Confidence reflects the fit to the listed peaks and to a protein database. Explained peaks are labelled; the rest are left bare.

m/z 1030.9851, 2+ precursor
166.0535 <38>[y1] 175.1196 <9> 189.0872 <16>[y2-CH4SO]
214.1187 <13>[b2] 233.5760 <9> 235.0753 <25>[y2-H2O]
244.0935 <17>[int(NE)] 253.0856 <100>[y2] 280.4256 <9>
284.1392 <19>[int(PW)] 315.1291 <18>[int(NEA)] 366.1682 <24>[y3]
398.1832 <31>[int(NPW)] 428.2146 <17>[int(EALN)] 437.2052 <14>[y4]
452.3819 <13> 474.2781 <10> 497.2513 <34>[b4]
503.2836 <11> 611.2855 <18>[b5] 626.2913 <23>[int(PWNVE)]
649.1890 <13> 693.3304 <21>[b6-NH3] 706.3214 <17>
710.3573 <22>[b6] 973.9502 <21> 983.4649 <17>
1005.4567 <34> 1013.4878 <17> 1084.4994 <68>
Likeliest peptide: VNPWNVEATGEALNEALSM(ox) 90%
Modified residues: oxidation on M19
Chemical formula: C88H137N23O32S
Calculated monoisotopic mass: 2059.9521 Da
Matched intensity: 64%
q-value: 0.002
Protein: Probable alpha,alpha-trehalose-phosphate synthase [UDP-forming] 7 (TPS7, Q9LMI0)
Protein's organism: Arabidopsis thaliana
Peptide ends: one end was not made by the enzyme
Order taken from the database: V1-N2, P3-W4, E7-E15

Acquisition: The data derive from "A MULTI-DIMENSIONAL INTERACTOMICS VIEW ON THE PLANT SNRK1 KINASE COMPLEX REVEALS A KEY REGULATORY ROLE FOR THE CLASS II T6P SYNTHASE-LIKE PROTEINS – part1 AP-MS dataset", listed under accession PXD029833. The sample material stems from Arabidopsis thaliana. The proteins were cleaved with trypsin.